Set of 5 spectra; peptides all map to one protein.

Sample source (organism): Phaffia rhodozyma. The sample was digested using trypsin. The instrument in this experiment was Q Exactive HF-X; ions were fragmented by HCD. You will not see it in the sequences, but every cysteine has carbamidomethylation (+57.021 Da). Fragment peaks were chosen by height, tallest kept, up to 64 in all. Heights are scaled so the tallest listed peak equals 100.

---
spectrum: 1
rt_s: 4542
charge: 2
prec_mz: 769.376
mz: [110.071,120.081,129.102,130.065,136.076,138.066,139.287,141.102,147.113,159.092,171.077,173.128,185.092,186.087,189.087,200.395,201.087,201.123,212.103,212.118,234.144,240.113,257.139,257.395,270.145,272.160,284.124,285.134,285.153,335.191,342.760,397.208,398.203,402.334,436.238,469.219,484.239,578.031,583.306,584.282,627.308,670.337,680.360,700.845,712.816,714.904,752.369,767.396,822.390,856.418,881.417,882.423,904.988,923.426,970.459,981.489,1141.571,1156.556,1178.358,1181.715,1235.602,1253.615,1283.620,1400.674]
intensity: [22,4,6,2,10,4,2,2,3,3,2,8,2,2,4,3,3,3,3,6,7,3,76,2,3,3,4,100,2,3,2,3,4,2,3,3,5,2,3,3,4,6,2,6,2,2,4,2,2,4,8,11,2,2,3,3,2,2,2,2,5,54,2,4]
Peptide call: HFPSVNWSVSYSK (almost certain)
Annotated peaks: {"285.134": "b2", "257.139": "a2", "1253.615": "y11", "110.071": "immonium H", "136.076": "immonium Y", "234.144": "y2", "129.102": "y1-18", "700.845": "y12^2", "670.337": "y6", "484.239": "y4", "1235.602": "y11-18", "856.418": "y7", "627.308": "y11^2", "120.081": "immonium F", "1400.674": "y12", "398.203": "int(PSVN)", "583.306": "y5", "397.208": "y3", "584.282": "int(PSVNW)", "970.459": "y8", "147.113": "y1", "469.219": "b4", "159.092": "immonium W", "1156.556": "y10", "185.092": "int(PS)"}

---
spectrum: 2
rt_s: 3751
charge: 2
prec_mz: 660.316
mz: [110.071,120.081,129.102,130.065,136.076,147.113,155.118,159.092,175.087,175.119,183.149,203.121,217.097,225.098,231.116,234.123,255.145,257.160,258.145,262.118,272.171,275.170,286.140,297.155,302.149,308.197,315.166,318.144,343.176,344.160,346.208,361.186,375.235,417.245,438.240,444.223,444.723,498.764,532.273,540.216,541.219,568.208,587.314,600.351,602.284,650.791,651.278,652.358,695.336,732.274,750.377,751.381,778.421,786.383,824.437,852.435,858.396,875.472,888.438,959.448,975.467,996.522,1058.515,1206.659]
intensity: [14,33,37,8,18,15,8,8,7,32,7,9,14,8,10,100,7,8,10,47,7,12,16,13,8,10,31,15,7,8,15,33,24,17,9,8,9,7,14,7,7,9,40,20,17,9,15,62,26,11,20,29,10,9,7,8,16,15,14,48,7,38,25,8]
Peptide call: NFVTYYDAAQK (almost certain)
Annotated peaks: {"234.123": "a2", "959.448": "y8", "262.118": "b2", "129.102": "y1-18", "361.186": "b3", "120.081": "immonium F", "695.336": "y6", "1058.515": "y9", "136.076": "immonium Y", "417.245": "y4", "858.396": "y7", "147.113": "y1", "346.208": "y3", "532.273": "y5", "275.170": "y2", "258.145": "y2-17", "257.160": "y2-18", "444.223": "b4-18", "344.160": "b3-17", "343.176": "b3-18"}

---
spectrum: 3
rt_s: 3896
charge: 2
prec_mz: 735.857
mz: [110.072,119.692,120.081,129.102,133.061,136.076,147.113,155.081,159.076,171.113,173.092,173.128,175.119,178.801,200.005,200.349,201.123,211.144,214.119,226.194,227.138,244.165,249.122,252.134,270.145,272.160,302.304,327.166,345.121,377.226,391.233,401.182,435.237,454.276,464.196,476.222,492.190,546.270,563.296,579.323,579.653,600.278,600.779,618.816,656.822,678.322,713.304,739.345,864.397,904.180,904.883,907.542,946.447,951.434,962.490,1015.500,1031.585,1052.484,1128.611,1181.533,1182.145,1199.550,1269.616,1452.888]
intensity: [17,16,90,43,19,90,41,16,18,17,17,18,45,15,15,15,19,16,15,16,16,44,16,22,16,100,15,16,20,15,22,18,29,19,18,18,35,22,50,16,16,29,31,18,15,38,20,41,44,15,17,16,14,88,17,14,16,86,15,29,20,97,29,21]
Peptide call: TGIFTSWDQCKK (almost certain)
Annotated peaks: {"272.160": "b3", "1199.550": "y9", "120.081": "immonium F", "951.434": "y7", "1052.484": "y8", "563.296": "y4", "244.165": "a3", "864.397": "y6", "129.102": "y1-18", "147.113": "y1", "678.322": "y5", "600.779": "y9^2 M+1", "1181.533": "y9-18", "600.278": "y9^2", "435.237": "y3", "546.270": "y4-17", "476.222": "y7^2", "159.076": "b2", "171.113": "int(GI)", "249.122": "int(FT)", "656.822": "y10^2"}

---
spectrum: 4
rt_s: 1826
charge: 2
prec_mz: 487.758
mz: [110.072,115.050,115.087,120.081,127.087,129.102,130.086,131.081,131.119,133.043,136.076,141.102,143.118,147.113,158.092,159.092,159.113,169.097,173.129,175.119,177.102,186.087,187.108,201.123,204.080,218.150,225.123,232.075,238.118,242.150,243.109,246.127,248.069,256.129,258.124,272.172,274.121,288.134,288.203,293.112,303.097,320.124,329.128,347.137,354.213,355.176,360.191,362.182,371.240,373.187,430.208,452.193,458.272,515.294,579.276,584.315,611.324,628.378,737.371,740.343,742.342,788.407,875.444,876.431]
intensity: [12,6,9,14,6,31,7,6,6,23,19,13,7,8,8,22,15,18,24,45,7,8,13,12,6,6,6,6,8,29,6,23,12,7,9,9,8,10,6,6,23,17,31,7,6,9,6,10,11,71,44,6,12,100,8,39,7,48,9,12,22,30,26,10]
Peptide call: VSCLGSPVR (almost certain)
Annotated peaks: {"515.294": "y5", "628.378": "y6", "175.119": "y1", "329.128": "b3-18", "788.407": "y7", "875.444": "y8", "133.043": "immonium C(cam)", "169.097": "b2-18", "159.113": "a2", "187.108": "b2", "458.272": "y4", "371.240": "y3", "158.092": "y1-17", "347.137": "b3", "354.213": "y3-17"}

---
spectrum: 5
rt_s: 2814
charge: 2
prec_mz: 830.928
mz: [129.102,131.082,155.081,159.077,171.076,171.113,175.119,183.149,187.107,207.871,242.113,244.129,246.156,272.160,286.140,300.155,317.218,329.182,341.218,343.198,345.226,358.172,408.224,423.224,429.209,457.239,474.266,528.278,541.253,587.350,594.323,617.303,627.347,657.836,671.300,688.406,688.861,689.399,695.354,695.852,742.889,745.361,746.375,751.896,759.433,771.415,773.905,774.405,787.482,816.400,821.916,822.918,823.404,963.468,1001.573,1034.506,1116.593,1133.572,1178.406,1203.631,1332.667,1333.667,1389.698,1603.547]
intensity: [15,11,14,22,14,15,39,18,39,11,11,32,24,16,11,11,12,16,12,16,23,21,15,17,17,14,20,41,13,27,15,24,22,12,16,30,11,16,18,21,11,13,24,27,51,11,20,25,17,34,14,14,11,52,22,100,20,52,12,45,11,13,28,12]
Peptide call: SALGESDK(+114.04)ATLEVAR (almost certain)
Annotated peaks: {"759.433": "y7", "1203.631": "y10", "175.119": "y1", "688.406": "y6", "1389.698": "y12", "587.350": "y5", "751.896": "y13^2", "246.156": "y2", "345.226": "y3", "159.077": "b2", "1001.573": "y8", "695.852": "y12^2 M+1", "1116.593": "y9", "474.266": "y4", "695.354": "y12^2", "429.209": "int(DK(+114.04)A)", "329.182": "b4", "272.160": "b3", "457.239": "y4-17", "821.916": "p-18^2", "1333.667": "y11 M+1", "657.836": "y11-18^2", "300.155": "int(LGE)", "1332.667": "y11", "131.082": "a2", "742.889": "y13-18^2"}

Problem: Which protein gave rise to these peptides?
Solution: V-type proton ATPase catalytic subunit A (A0A0F7SJ71).

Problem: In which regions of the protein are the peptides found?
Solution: TGIFTSWDQCKK (50-61), VSCLGSPVR (625-633), HFPSVNWSVSYSK (677-689), SALGESDKATLEVAR (732-746), NFVTYYDAAQK (776-786).

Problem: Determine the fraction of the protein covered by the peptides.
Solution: Covered: 60 of 844 residues = 7%.